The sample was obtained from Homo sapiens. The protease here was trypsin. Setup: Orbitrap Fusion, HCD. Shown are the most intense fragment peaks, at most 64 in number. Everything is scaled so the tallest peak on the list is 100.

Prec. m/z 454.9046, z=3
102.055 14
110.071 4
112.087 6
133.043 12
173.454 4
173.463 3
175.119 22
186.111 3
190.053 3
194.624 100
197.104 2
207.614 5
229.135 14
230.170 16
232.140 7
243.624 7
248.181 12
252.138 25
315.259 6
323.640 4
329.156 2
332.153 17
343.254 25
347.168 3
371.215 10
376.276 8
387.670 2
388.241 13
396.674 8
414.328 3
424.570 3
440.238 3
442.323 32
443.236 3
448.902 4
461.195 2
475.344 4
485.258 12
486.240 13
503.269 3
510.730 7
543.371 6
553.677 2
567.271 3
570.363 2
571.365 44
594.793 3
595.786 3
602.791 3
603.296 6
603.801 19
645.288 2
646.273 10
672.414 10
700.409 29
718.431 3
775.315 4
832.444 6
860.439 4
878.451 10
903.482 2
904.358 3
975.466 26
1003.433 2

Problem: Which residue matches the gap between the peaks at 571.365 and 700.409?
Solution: Difference 129.044, in line with glutamate (E) (residue mass 129.043).

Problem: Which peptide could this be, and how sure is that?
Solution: (tmt)-LVEEC(cam)N(deam)GRR, 99%

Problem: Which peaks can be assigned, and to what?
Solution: immonium E 102.055; immonium R-NH3 112.087; immonium C(cam) 133.043; y1+ 175.119; y3-NH3++ 186.111; y3++ 194.624; cleaved tag 230.170; y4-NH3++ 243.624; y4++ 252.138; a1+ 315.259; y5-NH3++ 323.640; int. N(deam)GR 329.156; y5++ 332.153; b1+ 343.254; y3-NH3+ 371.215; y6-H2O++ 387.670; y3+ 388.241; y6++ 396.674; a2+ 414.328; b2+ 442.323; parent-H2O+++ 448.902; y7++ 461.195; y4-H2O+ 485.258; y4-NH3+ 486.240; y4+ 503.269; y8++ 510.730; a3+ 543.371; b3+ 571.365; b8++ 594.793; y5-NH3+ 646.273; a4+ 672.414; b4+ 700.409; y6-NH3+ 775.315; a5+ 832.444; b5+ 860.439; y7-NH3+ 904.358; b6+ 975.466; y8-NH3+ 1003.433